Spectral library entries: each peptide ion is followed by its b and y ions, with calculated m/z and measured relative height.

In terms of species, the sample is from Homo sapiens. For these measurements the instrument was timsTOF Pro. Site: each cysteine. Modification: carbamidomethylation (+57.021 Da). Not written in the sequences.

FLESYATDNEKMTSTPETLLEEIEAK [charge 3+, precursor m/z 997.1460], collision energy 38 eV
1. 261.1598[0.58] = b2
2. 347.1925[0.58] = y3
3. 460.2766[0.42] = y4
4. 477.2344[0.67] = b4
5. 589.3192[0.73] = y5
6. 636.3401[1.00] = y11^2
7. 686.8640[0.07] = y12^2
8. 711.3348[0.52] = b6
9. 718.3618[0.53] = y6
10. 812.3825[0.62] = b7
11. 831.4458[0.42] = y7
12. 972.9302[0.16] = b17^2
13. 1045.5775[0.45] = y9
14. 1089.5277[0.80] = y19^2
15. 1175.5702[0.57] = y21^2
16. 1265.5807[0.62] = b22^2
17. 1271.6730[0.47] = y11
18. 1372.7206[0.19] = y12

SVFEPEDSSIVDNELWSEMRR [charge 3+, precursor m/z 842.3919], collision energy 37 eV
1. 463.2187[0.50] = b4
2. 689.3141[0.65] = b6
3. 717.8433[0.29] = y11^2
4. 774.3854[0.39] = y12^2
5. 861.4174[0.84] = y14^2
6. 918.9309[0.27] = y15^2
7. 983.4521[0.48] = y16^2
8. 1031.9785[1.00] = y17^2
9. 1096.4999[0.68] = y18^2
10. 1170.0341[0.41] = y19^2
11. 1220.5841[0.31] = y9

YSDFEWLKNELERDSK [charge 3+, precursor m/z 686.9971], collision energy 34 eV
1. 366.1296[0.13] = b3
2. 505.2729[0.43] = y4
3. 616.3357[0.38] = y10^2
4. 634.3155[0.29] = y5
5. 709.3754[0.33] = y11^2
6. 747.3995[0.23] = y6
7. 773.8966[0.60] = y12^2
8. 847.4308[0.67] = y13^2
9. 876.4421[0.11] = y7
10. 904.9443[1.00] = y14^2
11. 948.4603[0.66] = y15^2
12. 990.4850[0.33] = y8
13. 1118.5801[0.37] = y9

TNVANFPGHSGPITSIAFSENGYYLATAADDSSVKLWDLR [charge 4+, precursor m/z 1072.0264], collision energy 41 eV
1. 386.2034[0.74] = b4
2. 513.2436[0.76] = b10^2
3. 541.7543[0.06] = b11^2
4. 552.3140[0.44] = y9^2
5. 589.3093[0.43] = y4
6. 609.8275[0.53] = y10^2
7. 646.8228[0.51] = b13^2
8. 647.3148[0.81] = b6
9. 788.9019[0.70] = y14^2
10. 824.4205[0.49] = y15^2
11. 832.9232[1.00] = b17^2
12. 906.4574[0.58] = b18^2
13. 949.9734[0.39] = b19^2
14. 962.4942[0.29] = y17^2
15. 1014.4947[0.54] = b20^2
16. 1072.5366[0.67] = y19^2
17. 1100.0269[0.60] = b22^2
18. 1129.5580[0.74] = y20^2
19. 1237.5953[0.55] = y22^2
20. 1311.1295[0.54] = y23^2
21. 1346.6481[0.56] = y24^2
22. 1403.1902[0.62] = y25^2
23. 1404.7118[0.06] = y12

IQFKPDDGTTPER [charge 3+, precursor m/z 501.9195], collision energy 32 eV
1. 304.1616[0.66] = y2
2. 401.2143[1.00] = y3
3. 494.2225[0.62] = y9^2
4. 502.2620[0.52] = y4
5. 660.3311[0.47] = y6
6. 775.3581[0.82] = y7
7. 890.3850[0.55] = y8
8. 987.4378[0.60] = y9
9. 1115.5327[0.56] = y10
10. 1262.6012[0.37] = y11

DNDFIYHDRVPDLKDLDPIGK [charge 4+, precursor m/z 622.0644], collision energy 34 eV
1. 317.2183[0.43] = y3
2. 345.1041[0.63] = b3
3. 414.2711[0.53] = y4
4. 443.2556[0.78] = y8^2
5. 529.2980[0.30] = y5
6. 733.4223[0.41] = y13^2
7. 757.4091[0.56] = y7
8. 790.9358[1.00] = y14^2
9. 800.8732[0.41] = b13^2
10. 859.4652[0.54] = y15^2
11. 864.9207[0.24] = b14^2
12. 885.5040[0.20] = y8
13. 940.9969[0.52] = y16^2